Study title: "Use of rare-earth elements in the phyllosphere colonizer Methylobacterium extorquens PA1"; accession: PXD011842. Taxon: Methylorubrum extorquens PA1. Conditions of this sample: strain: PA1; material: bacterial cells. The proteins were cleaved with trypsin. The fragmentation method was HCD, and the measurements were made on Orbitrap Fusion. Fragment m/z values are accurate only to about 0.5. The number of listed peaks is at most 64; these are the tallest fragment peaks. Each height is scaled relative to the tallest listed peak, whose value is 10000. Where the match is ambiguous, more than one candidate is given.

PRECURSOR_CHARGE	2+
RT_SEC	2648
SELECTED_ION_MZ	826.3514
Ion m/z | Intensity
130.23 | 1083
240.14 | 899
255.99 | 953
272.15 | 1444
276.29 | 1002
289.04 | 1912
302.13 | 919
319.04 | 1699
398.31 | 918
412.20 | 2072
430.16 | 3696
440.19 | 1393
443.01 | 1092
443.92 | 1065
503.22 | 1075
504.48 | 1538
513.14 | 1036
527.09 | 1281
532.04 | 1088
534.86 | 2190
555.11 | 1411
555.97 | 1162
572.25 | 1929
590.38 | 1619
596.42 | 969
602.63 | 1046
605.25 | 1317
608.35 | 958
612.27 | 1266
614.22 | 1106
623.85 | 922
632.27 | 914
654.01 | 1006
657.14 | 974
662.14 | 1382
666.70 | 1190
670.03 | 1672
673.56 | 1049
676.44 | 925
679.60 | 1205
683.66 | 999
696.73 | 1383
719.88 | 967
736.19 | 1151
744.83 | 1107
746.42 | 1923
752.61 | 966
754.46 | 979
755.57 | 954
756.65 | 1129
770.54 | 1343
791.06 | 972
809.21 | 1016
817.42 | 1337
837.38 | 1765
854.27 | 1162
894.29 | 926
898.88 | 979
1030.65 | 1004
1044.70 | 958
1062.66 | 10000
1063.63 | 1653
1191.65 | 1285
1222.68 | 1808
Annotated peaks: y(2) (276.29), y(4) (504.48), y(5) (605.25), y(7) (837.38), y(10) (1062.66), y(10)(2+) (532.04), y(11) (1222.68), b(3) (302.13), b(4) (430.16), b(5) (590.38), y(1)-NH3 (130.23), b(4)-H2O (412.20), b(5)-H2O (572.25), precursor-H2O(2+) (817.42), y(10)+i (1063.63)
Interpretation: DGEQC(+57.02)PGATMTLDEK - confident, 99%
Calculated monoisotopic mass: 1650.6865 Da
Bond coverage: 7 of 14
Source protein: 2-isopropylmalate synthase (leuA, A0A2N9AQT8)
Position in protein: 21-35
Neutral mass: 1650.688 Da
Order taken from the database: D1-E3, P6-A8, T9-M10, L12-D13, E14-K15